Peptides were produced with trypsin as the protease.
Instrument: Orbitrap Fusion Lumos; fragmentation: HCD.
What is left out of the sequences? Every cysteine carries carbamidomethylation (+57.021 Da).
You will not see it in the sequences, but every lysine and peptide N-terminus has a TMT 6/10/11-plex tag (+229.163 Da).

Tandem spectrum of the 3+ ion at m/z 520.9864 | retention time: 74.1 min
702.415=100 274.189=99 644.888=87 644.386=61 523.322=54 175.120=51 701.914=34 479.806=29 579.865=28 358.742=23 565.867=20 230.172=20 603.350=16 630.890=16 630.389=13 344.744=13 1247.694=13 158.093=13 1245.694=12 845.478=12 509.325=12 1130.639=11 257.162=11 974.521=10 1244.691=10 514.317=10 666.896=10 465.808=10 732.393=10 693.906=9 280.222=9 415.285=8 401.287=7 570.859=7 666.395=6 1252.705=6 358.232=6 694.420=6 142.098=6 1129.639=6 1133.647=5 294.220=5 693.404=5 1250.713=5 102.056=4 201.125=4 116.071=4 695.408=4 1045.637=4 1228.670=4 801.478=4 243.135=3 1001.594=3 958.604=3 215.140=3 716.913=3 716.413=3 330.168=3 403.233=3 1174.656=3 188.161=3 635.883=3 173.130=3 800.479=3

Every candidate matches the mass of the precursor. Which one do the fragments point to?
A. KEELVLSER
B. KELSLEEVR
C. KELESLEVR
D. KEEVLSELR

C; KELESLEVR. A count of matched b and y ions gives 9 for A, 12 for B, 16 for C and 6 for D.

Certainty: secure
Peaks accounted for: 274.189 y_2 | 644.888 b_7 2+ isotope | 644.386 b_7 2+ | 523.322 b_5 2+ | 175.120 y_1 | 479.806 b_4 2+ | 579.865 b_6 2+ | 358.742 b_2 2+ | 230.172 whole tag | 603.350 y_5 | 158.093 y_1-NH3 | 845.478 y_7 | 257.162 y_2-NH3 | 974.521 y_8 | 514.317 b_5-H2O 2+ | 732.393 y_6 | 415.285 b_3 2+ | 570.859 b_6-H2O 2+ | 294.220 b_1 2+ | 102.056 immonium E | 201.125 int(SL) | 1045.637 b_5 | 243.135 int(EL) | 958.604 b_4 | 215.140 int(EL-CO) | 330.168 int(LES) | 403.233 y_3 | 173.130 int(SL-CO)